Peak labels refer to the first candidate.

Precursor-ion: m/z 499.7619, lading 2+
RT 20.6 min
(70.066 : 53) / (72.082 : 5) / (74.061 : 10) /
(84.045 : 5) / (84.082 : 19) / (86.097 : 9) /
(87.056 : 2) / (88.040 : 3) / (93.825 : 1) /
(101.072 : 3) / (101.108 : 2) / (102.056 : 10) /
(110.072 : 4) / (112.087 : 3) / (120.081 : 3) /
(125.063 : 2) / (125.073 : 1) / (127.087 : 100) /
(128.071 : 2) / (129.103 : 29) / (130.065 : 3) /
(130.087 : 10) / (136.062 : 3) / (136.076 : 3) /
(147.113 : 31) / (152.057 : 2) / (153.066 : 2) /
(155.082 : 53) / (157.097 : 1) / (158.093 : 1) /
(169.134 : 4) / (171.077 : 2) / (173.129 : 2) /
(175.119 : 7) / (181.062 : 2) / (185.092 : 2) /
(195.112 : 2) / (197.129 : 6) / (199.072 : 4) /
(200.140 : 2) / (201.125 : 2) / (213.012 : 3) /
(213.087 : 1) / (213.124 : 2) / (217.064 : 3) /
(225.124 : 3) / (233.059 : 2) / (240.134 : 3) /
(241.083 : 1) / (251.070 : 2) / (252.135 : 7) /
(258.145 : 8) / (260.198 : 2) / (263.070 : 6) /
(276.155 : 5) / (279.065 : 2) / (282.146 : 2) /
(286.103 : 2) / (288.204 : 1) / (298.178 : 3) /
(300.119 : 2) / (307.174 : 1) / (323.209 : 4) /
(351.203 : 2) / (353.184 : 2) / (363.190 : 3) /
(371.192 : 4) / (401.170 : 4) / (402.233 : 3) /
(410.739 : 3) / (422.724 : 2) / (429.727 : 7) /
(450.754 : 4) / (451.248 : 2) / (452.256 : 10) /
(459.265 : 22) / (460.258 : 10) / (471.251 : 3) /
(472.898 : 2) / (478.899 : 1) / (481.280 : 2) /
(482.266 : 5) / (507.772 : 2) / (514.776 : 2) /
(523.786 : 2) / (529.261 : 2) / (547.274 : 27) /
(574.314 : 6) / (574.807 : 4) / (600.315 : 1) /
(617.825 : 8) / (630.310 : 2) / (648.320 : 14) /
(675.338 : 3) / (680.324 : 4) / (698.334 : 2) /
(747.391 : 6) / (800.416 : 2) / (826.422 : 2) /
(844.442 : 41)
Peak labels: y1 +K (147.113), y2 +E (276.155), y3 +S (363.190), y5 +PS (547.274), y6 +T (648.320), y7 +V (747.391), y8 +P (844.442), y8++ (422.724), y9++ +P (471.251), b2 +GP (155.082), b3 +P (252.135), b4 +V (351.203), b5 +T (452.256), y1-H2O (129.103), y1-NH3 (130.087), y2-H2O (258.145), y5-H2O (529.261), y6-H2O (630.310), a2 (127.087), a4 (323.209), int. PS-CO (157.097), int. PV-CO (169.134), int. VT-CO (173.129), int. PS (185.092), int. PP (195.112), int. PV (197.129), int. VT (201.125), int. PVT (298.178), int. PSSE (401.170), int. PVTPS (482.266), imm(P) (70.066), imm(V) (72.082), imm(T) (74.061), imm(E-H2O) (84.045), imm(K-NH3) (84.082), imm(K) (101.108), imm(E) (102.056)
Assignment: GPPVTPSSEK - very strong
Error: +1.2 ppm
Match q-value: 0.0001
Species: Homo sapiens
Order not shown by the fragments: P6-S7

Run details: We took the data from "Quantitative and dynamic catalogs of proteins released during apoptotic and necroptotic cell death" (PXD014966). The origin of the sample is Homo sapiens. Experimental condition: time: 7 h; method: label-free. Proteins were proteolysed with trypsin. The spectra were recorded with HCD fragmentation.